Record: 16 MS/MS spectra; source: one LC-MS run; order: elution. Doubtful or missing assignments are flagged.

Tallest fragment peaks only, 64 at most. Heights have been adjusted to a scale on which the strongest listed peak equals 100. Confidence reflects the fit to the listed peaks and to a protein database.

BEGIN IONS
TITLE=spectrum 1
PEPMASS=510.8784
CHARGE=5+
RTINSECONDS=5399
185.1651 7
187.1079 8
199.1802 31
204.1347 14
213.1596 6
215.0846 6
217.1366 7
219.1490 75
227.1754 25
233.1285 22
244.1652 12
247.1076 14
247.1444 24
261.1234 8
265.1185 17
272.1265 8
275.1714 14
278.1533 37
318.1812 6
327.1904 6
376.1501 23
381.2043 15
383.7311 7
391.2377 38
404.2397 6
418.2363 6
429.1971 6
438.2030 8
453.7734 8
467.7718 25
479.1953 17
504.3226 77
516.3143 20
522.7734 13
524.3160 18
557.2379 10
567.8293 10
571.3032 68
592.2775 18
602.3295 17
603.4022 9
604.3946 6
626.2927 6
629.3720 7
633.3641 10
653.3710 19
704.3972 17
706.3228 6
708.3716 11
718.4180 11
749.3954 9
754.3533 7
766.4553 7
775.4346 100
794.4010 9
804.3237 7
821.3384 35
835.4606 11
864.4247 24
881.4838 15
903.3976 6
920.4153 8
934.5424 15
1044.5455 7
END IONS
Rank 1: LIKDHDIVISC(+57.02)LPYDLHGAIAGK as its M+2 isotope
Estimated probability: 0.99
Competing matches: none found
Fragment assignments: 204.1347 = y(2), 275.1714 = y(3), 516.3143 = y(6), 653.3710 = y(7), 327.1904 = y(7)++, 766.4553 = y(8), 383.7311 = y(8)++, 881.4838 = y(9), 1044.5455 = y(10), 522.7734 = y(10)++, 571.3032 = y(11)++, 381.2043 = y(11)+++, 227.1754 = b(2), 835.4606 = b(7), 418.2363 = b(7)++, 934.5424 = b(8), 467.7718 = b(8)++, 524.3160 = b(9)++, 567.8293 = b(10)++, 187.1079 = y(2)-NH3, 199.1802 = a(2), 376.1501 = int(PYD), 626.2927 = int(PYDLH)

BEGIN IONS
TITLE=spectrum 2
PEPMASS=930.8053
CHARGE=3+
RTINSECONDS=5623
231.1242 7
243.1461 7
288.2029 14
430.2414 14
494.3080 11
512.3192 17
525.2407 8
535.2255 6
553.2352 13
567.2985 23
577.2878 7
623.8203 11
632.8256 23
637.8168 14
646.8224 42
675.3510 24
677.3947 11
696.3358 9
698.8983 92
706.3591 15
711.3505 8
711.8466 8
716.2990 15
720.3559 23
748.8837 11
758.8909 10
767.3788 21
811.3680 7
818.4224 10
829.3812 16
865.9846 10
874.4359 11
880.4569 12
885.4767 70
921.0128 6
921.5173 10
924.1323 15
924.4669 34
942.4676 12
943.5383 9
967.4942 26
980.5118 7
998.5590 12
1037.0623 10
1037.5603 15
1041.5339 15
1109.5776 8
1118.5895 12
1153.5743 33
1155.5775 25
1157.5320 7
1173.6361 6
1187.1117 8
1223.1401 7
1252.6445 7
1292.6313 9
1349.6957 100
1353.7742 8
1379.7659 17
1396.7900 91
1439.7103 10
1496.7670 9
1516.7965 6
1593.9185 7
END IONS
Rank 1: ESQAHYLLVGGHFPVWSIAEHGPTR as its M+2 isotope
Estimated probability: 0.99
Competing matches: none found
Fragment assignments: 430.2414 = y(4), 567.2985 = y(5), 696.3358 = y(6), 767.3788 = y(7), 880.4569 = y(8), 967.4942 = y(9), 1153.5743 = y(10), 577.2878 = y(10)++, 1252.6445 = y(11), 1349.6957 = y(12), 675.3510 = y(12)++, 1496.7670 = y(13), 748.8837 = y(13)++, 874.4359 = y(16)++, 980.5118 = y(18)++, 1037.0623 = y(19)++, 1118.5895 = y(20)++, 1187.1117 = y(21)++, 553.2352 = b(5), 716.2990 = b(6), 829.3812 = b(7), 942.4676 = b(8), 1041.5339 = b(9), 1155.5775 = b(11), 1292.6313 = b(12), 646.8224 = b(12)++, 1439.7103 = b(13), 720.3559 = b(13)++, 818.4224 = b(15)++, 1109.5776 = y(20)-H2O++, 535.2255 = b(5)-H2O, 811.3680 = b(7)-H2O, 637.8168 = b(12)-H2O++, 711.3505 = b(13)-H2O++, 711.8466 = b(13)-NH3++, 525.2407 = a(5), 924.1323 = precursor-H2O+++, 924.4669 = precursor-NH3+++, 1037.5603 = y(19)++ M+1

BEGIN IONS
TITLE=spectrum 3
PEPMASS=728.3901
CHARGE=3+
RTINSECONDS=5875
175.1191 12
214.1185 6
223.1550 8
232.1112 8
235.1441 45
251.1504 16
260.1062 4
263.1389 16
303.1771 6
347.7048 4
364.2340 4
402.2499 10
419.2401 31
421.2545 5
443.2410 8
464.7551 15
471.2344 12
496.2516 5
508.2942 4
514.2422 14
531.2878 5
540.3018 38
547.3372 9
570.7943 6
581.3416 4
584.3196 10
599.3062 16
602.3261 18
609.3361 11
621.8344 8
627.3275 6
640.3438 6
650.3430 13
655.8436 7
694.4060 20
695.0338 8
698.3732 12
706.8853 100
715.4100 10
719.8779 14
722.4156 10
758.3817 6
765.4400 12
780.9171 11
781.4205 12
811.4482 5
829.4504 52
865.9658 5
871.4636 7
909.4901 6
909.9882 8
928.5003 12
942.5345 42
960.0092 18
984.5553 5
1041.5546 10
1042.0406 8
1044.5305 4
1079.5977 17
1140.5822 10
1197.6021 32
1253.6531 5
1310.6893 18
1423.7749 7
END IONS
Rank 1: VYTSGLHLIGPDYAFKPFR as its M+2 isotope
Estimated probability: 0.99
Competing matches: none found
Fragment assignments: 175.1191 = y(1), 419.2401 = y(3), 547.3372 = y(4), 694.4060 = y(5), 347.7048 = y(5)++, 765.4400 = y(6), 928.5003 = y(7), 464.7551 = y(7)++, 1140.5822 = y(9), 570.7943 = y(9)++, 1197.6021 = y(10), 599.3062 = y(10)++, 1310.6893 = y(11), 655.8436 = y(11)++, 1423.7749 = y(12), 780.9171 = y(13)++, 865.9658 = y(15)++, 909.4901 = y(16)++, 960.0092 = y(17)++, 640.3438 = y(17)+++, 263.1389 = b(2), 758.3817 = b(7), 871.4636 = b(8), 984.5553 = b(9), 1253.6531 = b(12), 627.3275 = b(12)++, 235.1441 = a(2), 364.2340 = int(LHL), 421.2545 = int(GLHL), 781.4205 = y(13)++ M+1, 909.9882 = y(16)++ M+1

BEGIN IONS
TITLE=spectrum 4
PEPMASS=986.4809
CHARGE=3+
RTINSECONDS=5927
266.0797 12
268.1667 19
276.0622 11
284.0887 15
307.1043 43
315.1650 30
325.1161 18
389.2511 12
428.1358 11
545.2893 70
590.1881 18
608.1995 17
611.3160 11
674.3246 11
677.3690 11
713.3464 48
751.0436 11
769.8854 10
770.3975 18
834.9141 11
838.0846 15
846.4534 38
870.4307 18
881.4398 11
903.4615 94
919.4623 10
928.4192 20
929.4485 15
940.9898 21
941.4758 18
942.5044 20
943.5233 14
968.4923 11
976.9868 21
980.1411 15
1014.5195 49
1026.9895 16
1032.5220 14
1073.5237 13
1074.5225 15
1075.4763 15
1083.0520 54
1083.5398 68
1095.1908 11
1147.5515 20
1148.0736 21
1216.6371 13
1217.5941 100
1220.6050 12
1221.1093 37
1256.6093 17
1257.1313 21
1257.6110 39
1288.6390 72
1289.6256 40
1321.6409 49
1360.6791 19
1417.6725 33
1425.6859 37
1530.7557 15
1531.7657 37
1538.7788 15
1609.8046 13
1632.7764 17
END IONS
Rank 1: SNLEAFEHFGTLAIHAGQEPEKWTSR as its M+2 isotope
Estimated probability: 0.99
Competing matches: none found
Fragment assignments: 677.3690 = y(5), 903.4615 = y(7), 1032.5220 = y(8), 1217.5941 = y(10), 1288.6390 = y(11), 1425.6859 = y(12), 713.3464 = y(12)++, 1538.7788 = y(13), 769.8854 = y(13)++, 1609.8046 = y(14), 940.9898 = y(17)++, 1014.5195 = y(18)++, 1083.0520 = y(19)++, 1147.5515 = y(20)++, 1221.1093 = y(21)++, 1256.6093 = y(22)++, 315.1650 = b(3), 928.4192 = b(8), 1075.4763 = b(9), 1417.6725 = b(13), 1530.7557 = b(14), 1026.9895 = b(19)++, 1074.5225 = y(19)-NH3++, 980.1411 = precursor-NH3+++, 1531.7657 = b(14) M+1

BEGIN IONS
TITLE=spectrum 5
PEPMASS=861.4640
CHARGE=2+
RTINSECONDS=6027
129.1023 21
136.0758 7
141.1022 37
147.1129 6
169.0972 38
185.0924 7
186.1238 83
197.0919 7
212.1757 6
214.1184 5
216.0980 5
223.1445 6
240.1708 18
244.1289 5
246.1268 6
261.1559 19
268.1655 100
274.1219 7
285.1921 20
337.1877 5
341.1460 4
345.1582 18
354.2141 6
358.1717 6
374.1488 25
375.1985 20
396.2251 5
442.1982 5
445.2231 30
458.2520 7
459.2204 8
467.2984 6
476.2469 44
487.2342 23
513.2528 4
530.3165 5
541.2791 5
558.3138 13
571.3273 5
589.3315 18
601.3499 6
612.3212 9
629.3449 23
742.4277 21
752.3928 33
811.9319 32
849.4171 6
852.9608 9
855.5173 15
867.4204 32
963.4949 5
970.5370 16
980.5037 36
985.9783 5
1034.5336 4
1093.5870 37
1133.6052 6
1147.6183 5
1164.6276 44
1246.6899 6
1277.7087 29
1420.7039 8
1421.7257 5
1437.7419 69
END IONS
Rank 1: VK(+57.02)C(+57.02)LALLDYLTNNK
Estimated probability: 0.70
Competing matches: none of these (confidence 0.30)
Fragment assignments: 147.1129 = y(1), 261.1559 = y(2), 375.1985 = y(3), 476.2469 = y(4), 589.3315 = y(5), 752.3928 = y(6), 867.4204 = y(7), 980.5037 = y(8), 1093.5870 = y(9), 1164.6276 = y(10), 1277.7087 = y(11), 1437.7419 = y(12), 811.9319 = y(13)++, 285.1921 = b(2), 445.2231 = b(3), 629.3449 = b(5), 742.4277 = b(6), 855.5173 = b(7), 970.5370 = b(8), 1133.6052 = b(9), 1246.6899 = b(10), 129.1023 = y(1)-H2O, 244.1289 = y(2)-NH3, 358.1717 = y(3)-NH3, 459.2204 = y(4)-NH3, 849.4171 = y(7)-H2O, 1420.7039 = y(12)-NH3, 268.1655 = b(2)-NH3, 541.2791 = b(4)-NH3, 612.3212 = b(5)-NH3, 601.3499 = a(5), 852.9608 = precursor-NH3++, 216.0980 = int(TN), 246.1268 = int(C(+57.02)L-CO), 274.1219 = int(C(+57.02)L), 345.1582 = int(C(+57.02)LA), 136.0758 = Imm-Y

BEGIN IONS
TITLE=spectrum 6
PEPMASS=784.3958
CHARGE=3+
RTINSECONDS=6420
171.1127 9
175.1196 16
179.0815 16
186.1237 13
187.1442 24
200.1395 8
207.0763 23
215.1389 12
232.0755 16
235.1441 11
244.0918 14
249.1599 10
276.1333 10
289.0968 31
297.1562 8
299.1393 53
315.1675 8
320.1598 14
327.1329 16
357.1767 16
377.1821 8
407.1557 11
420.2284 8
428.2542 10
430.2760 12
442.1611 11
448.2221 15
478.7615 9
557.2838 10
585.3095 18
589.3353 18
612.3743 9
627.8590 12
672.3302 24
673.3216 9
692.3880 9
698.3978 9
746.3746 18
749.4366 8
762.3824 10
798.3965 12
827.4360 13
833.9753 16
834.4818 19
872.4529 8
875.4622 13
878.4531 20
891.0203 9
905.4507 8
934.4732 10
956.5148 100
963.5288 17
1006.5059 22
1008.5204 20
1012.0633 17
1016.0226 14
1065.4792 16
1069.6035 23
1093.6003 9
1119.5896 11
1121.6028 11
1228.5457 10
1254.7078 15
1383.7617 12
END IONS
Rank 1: VRWDPSGPLLYSC(+57.02)C(+57.02)LDGVVR as its M+2 isotope
Estimated probability: 0.90
Competing matches: none found
Fragment assignments: 175.1196 = y(1), 430.2760 = y(4), 1065.4792 = y(9), 1228.5457 = y(10), 557.2838 = b(4), 798.3965 = b(7), 448.2221 = b(8)++, 1008.5204 = b(9), 1121.6028 = b(10)

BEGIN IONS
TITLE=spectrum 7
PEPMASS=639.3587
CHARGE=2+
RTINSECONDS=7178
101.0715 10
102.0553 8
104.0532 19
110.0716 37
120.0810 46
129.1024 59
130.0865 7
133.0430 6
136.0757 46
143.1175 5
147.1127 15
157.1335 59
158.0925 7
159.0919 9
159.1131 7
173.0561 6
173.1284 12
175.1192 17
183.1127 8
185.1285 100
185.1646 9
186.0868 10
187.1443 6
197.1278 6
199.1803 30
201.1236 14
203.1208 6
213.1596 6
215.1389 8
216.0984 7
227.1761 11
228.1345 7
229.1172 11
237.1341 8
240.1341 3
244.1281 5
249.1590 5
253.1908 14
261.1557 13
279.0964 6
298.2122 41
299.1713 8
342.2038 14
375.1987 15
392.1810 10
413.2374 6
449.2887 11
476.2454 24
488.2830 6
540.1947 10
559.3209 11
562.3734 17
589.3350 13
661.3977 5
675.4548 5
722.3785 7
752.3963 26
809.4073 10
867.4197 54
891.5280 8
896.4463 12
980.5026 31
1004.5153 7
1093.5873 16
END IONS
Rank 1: LALLDYLTNNK
Estimated probability: 0.99
Competing matches: none found
Fragment assignments: 147.1127 = y(1), 261.1557 = y(2), 375.1987 = y(3), 476.2454 = y(4), 589.3350 = y(5), 752.3963 = y(6), 867.4197 = y(7), 980.5026 = y(8), 1093.5873 = y(9), 185.1285 = b(2), 298.2122 = b(3), 129.1024 = y(1)-H2O, 130.0865 = y(1)-NH3, 244.1281 = y(2)-NH3, 157.1335 = a(2), 187.1443 = int(LT-CO), 197.1278 = int(LT-H2O), 199.1803 = int(LL-CO), 201.1236 = int(LD-CO), 215.1389 = int(LT), 216.0984 = int(TN), 227.1761 = int(LL), 229.1172 = int(LD), 279.0964 = int(DY), 342.2038 = int(LLD), 392.1810 = int(LDY), 413.2374 = int(ALLD), 136.0757 = Imm-Y

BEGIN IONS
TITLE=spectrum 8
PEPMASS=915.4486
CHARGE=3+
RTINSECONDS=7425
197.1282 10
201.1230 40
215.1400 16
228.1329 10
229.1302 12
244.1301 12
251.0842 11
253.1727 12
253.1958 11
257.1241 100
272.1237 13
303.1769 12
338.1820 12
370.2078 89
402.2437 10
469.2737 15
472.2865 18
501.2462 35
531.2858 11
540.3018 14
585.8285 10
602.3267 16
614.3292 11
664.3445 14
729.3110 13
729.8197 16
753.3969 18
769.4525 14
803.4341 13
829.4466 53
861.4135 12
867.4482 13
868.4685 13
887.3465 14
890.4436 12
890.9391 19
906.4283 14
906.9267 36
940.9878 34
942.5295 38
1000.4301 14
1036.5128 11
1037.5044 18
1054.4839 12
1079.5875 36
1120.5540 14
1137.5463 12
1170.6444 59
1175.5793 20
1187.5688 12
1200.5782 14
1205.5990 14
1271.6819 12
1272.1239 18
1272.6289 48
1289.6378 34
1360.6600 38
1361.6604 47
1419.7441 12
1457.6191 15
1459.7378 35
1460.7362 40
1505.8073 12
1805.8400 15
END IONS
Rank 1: TVSSMDELFEVSFTPLSESGKPLSR as its M+1 isotope
Estimated probability: 0.90
Competing matches: none found
Fragment assignments: 472.2865 = y(4), 1170.6444 = y(11), 585.8285 = y(11)++, 1271.6819 = y(12), 1505.8073 = y(14), 753.3969 = y(14)++, 867.4482 = y(16)++, 940.9878 = y(17)++, 1272.1239 = y(23)++, 201.1230 = b(2), 228.1329 = y(4)-NH3++, 1272.6289 = y(23)++ M+1

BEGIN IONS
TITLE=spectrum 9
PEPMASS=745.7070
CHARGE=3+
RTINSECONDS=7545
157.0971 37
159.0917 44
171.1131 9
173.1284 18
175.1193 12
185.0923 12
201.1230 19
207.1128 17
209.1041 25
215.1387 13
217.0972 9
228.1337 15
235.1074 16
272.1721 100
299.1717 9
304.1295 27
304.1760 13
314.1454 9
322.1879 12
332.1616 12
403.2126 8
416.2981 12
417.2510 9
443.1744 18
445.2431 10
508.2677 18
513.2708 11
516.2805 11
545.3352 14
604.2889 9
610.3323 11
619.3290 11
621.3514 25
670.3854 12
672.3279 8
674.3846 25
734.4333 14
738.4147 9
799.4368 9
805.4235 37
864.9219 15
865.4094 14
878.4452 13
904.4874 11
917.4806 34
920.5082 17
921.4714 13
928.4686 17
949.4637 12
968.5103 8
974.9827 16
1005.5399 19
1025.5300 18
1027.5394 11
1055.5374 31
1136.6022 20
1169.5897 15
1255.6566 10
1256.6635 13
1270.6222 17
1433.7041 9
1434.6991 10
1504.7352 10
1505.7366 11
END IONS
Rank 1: IFHGSPFYWAVEEGLLDPR as its M+2 isotope
Estimated probability: 0.90
Competing matches: none found
Fragment assignments: 175.1193 = y(1), 272.1721 = y(2), 670.3854 = y(6), 799.4368 = y(7), 928.4686 = y(8), 1027.5394 = y(9), 949.4637 = b(8), 1434.6991 = b(12), 332.1616 = int(SPF), 159.0917 = Imm-W

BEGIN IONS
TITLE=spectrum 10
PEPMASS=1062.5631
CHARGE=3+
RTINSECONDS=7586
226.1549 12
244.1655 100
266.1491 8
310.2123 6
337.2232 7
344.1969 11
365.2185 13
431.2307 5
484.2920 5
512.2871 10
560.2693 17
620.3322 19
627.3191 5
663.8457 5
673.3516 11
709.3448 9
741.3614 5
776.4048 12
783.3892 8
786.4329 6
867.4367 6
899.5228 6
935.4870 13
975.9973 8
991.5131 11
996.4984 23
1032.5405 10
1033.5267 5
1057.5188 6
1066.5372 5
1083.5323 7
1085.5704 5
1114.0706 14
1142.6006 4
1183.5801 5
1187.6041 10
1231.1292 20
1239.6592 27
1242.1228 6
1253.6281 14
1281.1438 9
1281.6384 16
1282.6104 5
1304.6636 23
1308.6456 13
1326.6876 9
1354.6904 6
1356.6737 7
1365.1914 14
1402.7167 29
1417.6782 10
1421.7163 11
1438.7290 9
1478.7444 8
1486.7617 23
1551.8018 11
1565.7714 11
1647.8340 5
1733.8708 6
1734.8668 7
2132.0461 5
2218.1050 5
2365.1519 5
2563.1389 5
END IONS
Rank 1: LVPAPVFSFYLNREPGASPGGELLLGGSDPK as its M+1 isotope
Estimated probability: 0.99
Competing matches: none found
Fragment assignments: 244.1655 = y(2), 560.2693 = y(6), 673.3516 = y(7), 786.4329 = y(8), 899.5228 = y(9), 1142.6006 = y(12), 1239.6592 = y(13), 620.3322 = y(13)++, 1326.6876 = y(14), 663.8457 = y(14)++, 1551.8018 = y(17), 776.4048 = y(17)++, 975.9973 = y(20)++, 1032.5405 = y(21)++, 1114.0706 = y(22)++, 1187.6041 = y(23)++, 1231.1292 = y(24)++, 1304.6636 = y(25)++, 1402.7167 = y(27)++, 1486.7617 = y(29)++, 991.5131 = y(29)+++, 310.2123 = b(3), 226.1549 = y(2)-H2O, 266.1491 = int(PAP), 344.1969 = int(PVF), 365.2185 = int(VPAP), 431.2307 = int(PVFS), 512.2871 = int(PAPVF), 741.3614 = int(PVFSFY)

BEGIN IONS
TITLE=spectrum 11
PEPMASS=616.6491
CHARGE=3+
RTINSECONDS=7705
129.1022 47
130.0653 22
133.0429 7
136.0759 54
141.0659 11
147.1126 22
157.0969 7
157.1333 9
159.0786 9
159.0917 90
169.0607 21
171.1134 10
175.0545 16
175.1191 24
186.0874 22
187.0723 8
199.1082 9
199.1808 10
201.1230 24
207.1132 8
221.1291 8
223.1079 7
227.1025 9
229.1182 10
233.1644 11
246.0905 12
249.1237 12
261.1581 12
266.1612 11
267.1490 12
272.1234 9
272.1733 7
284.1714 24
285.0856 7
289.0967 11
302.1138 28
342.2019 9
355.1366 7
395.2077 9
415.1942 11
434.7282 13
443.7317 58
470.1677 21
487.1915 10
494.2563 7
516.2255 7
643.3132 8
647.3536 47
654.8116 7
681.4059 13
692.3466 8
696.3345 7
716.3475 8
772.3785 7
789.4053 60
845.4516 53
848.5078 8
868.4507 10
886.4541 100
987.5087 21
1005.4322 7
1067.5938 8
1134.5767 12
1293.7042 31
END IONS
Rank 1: ANWDILFTPPNFFHK as its M+1 isotope
Estimated probability: 0.99
Competing matches: none found
Fragment assignments: 147.1126 = y(1), 284.1714 = y(2), 692.3466 = y(5), 789.4053 = y(6), 395.2077 = y(6)++, 886.4541 = y(7), 443.7317 = y(7)++, 987.5087 = y(8), 494.2563 = y(8)++, 1134.5767 = y(9), 186.0874 = b(2), 487.1915 = b(4), 129.1022 = y(1)-H2O, 266.1612 = y(2)-H2O, 267.1490 = y(2)-NH3, 772.3785 = y(6)-NH3, 169.0607 = b(2)-NH3, 355.1366 = b(3)-NH3, 470.1677 = b(4)-NH3, 696.3345 = b(6)-NH3, 171.1134 = int(TP-CO), 199.1082 = int(TP), 201.1230 = int(DI-CO), 221.1291 = int(FT-CO), 229.1182 = int(DI), 233.1644 = int(LF-CO), 249.1237 = int(FT), 261.1581 = int(LF), 302.1138 = int(WD), 342.2019 = int(DIL), 415.1942 = int(WDI), 159.0917 = Imm-W

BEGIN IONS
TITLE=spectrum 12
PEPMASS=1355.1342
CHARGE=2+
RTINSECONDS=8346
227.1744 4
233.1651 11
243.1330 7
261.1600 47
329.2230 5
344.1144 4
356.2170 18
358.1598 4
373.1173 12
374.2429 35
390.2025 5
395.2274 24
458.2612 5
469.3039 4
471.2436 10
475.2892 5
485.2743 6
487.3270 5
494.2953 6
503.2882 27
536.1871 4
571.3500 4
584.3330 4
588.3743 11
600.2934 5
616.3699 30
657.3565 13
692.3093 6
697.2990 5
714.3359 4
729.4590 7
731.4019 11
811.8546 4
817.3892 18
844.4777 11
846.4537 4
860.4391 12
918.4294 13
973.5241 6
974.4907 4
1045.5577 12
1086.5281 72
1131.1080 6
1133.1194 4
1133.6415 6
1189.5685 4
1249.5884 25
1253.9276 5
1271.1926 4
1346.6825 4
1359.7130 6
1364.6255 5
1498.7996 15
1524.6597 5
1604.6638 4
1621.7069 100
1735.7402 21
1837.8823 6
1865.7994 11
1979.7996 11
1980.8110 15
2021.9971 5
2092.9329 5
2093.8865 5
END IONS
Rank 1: LFILELDENPC(+57.02)DYPATC(+57.02)YVTFK as its M+1 isotope
Estimated probability: 0.98
Competing matches: none found
Fragment assignments: 395.2274 = y(3), 494.2953 = y(4), 657.3565 = y(5), 817.3892 = y(6), 918.4294 = y(7), 1086.5281 = y(9), 1249.5884 = y(10), 1364.6255 = y(11), 1524.6597 = y(12), 1621.7069 = y(13), 1735.7402 = y(14), 1979.7996 = y(16), 261.1600 = b(2), 374.2429 = b(3), 487.3270 = b(4), 616.3699 = b(5), 729.4590 = b(6), 844.4777 = b(7), 973.5241 = b(8), 1604.6638 = y(13)-NH3, 233.1651 = a(2), 588.3743 = a(5), 227.1744 = int(IL), 243.1330 = int(LE), 356.2170 = int(ILE), 358.1598 = int(ELD), 373.1173 = int(PC(+57.02)D), 469.3039 = int(ILEL), 471.2436 = int(LELD), 503.2882 = int(FILE), 692.3093 = int(PATC(+57.02)YV), 1980.8110 = y(16) M+1

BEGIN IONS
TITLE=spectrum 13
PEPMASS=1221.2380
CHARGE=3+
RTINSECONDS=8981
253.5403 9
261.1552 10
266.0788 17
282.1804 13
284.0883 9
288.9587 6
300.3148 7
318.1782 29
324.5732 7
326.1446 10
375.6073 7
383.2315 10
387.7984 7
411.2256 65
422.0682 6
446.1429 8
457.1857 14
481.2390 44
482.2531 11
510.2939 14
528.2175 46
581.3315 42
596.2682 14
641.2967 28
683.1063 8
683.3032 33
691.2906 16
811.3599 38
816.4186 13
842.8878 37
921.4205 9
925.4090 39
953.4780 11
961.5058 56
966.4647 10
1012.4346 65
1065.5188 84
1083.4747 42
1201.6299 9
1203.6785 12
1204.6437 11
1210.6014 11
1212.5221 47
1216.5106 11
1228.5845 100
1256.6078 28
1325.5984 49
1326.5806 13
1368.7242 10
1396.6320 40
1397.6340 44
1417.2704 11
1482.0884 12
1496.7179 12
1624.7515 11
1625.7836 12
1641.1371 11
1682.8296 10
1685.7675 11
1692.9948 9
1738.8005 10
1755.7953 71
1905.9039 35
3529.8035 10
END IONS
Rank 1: LPWEDPDLVYPNNMAPALEVAIEASNGASDYGNK as its M+1 isotope
Estimated probability: 0.65
Competing matches: LPWEDPDLVYPNN(+0.98)MAPALEVAIEASNGASDYGNK (confidence 0.15); LPWEDPDLVYPN(+0.98)NMAPALEVAIEASNGASDYGNK (confidence 0.15)
Fragment assignments (best match): 261.1552 = y(2), 318.1782 = y(3), 481.2390 = y(4), 596.2682 = y(5), 683.3032 = y(6), 811.3599 = y(8), 925.4090 = y(9), 1012.4346 = y(10), 1083.4747 = y(11), 1212.5221 = y(12), 1325.5984 = y(13), 1396.6320 = y(14), 1624.7515 = y(16), 1905.9039 = y(19), 953.4780 = y(19)++, 641.2967 = b(5), 966.4647 = b(8), 1065.5188 = b(9), 1228.5845 = b(10), 1755.7953 = b(15), 1210.6014 = b(10)-H2O, 1738.8005 = b(15)-NH3, 282.1804 = int(PAL), 326.1446 = int(PNN), 411.2256 = int(PALE), 457.1857 = int(PNNM), 510.2939 = int(PALEV), 581.3315 = int(PALEVA), 1397.6340 = y(14) M+1

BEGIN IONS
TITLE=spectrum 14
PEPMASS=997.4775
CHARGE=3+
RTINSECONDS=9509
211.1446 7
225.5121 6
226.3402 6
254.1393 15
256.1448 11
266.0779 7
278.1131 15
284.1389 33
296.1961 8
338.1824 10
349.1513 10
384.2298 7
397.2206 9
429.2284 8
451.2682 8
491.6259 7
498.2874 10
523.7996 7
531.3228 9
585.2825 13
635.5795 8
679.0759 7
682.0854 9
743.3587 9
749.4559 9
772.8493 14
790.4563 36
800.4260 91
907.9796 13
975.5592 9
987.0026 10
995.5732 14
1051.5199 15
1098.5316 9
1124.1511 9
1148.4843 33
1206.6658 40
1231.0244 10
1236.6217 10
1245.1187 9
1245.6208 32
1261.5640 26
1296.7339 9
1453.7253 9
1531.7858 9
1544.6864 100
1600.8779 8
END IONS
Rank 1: SLVENAEPAWFTVPWLTC(+57.02)EC(+57.02)FLYR as its M+2 isotope
Estimated probability: 0.90
Competing matches: none found
Fragment assignments: 338.1824 = y(2), 451.2682 = y(3), 1148.4843 = y(8), 1261.5640 = y(9), 1544.6864 = y(11), 772.8493 = y(11)++, 429.2284 = b(4), 743.3587 = b(7), 397.2206 = int(PWL)

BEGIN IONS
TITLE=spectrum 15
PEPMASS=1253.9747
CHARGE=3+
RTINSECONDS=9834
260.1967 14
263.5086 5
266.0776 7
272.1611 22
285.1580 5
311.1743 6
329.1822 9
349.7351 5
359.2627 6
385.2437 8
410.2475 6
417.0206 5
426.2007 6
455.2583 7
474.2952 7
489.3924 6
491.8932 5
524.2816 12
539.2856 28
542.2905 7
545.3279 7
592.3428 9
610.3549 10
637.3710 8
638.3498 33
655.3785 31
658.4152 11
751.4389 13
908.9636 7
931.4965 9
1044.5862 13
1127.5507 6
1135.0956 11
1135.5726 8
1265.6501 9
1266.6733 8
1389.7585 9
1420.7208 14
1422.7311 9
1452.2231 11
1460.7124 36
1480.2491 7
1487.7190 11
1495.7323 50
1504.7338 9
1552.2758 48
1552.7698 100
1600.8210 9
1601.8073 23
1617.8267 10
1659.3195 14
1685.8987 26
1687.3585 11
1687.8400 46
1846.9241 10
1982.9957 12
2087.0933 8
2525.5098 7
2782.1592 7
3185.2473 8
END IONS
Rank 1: LSALGNVIAC(+57.02)NDYVALTHLDLDMETQEILADVLK as its M+2 isotope
Estimated probability: 0.90
Competing matches: none found
Fragment assignments: 260.1967 = y(2), 359.2627 = y(3), 474.2952 = y(4), 545.3279 = y(5), 658.4152 = y(6), 1504.7338 = y(13), 1617.8267 = y(14), 1982.9957 = y(17), 1265.6501 = y(22)++, 1495.7323 = y(26)++, 1552.2758 = y(27)++, 1601.8073 = y(28)++, 1687.3585 = y(30)++, 272.1611 = b(3), 385.2437 = b(4), 655.3785 = b(7), 1487.7190 = y(13)-NH3, 1600.8210 = y(14)-NH3, 539.2856 = b(6)-NH3, 637.3710 = b(7)-H2O, 638.3498 = b(7)-NH3, 751.4389 = b(8)-NH3, 285.1580 = int(LGN), 329.1822 = int(SALG), 1552.7698 = y(27)++ M+1

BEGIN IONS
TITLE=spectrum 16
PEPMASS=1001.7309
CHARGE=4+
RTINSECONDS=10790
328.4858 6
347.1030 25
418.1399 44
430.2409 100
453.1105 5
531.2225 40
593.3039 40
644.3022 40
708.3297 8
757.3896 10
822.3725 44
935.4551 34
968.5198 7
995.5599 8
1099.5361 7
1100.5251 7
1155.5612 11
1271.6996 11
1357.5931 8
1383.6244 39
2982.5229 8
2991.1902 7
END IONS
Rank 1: DC(+57.02)AAIILYTAENATQVALDAIQC(+57.02)LGGNGYINDYPTGR as its M+2 isotope
Estimated probability: 0.75
Competing matches: DC(+57.02)AAIILYTAEN(+0.98)ATQVALDAIQC(+57.02)LGGNGYINDYPTGR as its M+1 isotope (confidence 0.05); none of these (confidence 0.20)
Fragment assignments (best match): 430.2409 = y(4), 593.3039 = y(5), 708.3297 = y(6), 822.3725 = y(7), 935.4551 = y(8), 1383.6244 = y(13), 347.1030 = b(3), 418.1399 = b(4), 531.2225 = b(5), 644.3022 = b(6), 757.3896 = b(7)

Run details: Biological source: Nematostella vectensis. The proteins underwent trypsin digestion. The fragmentation method was HCD, and the measurements were made on Q Exactive.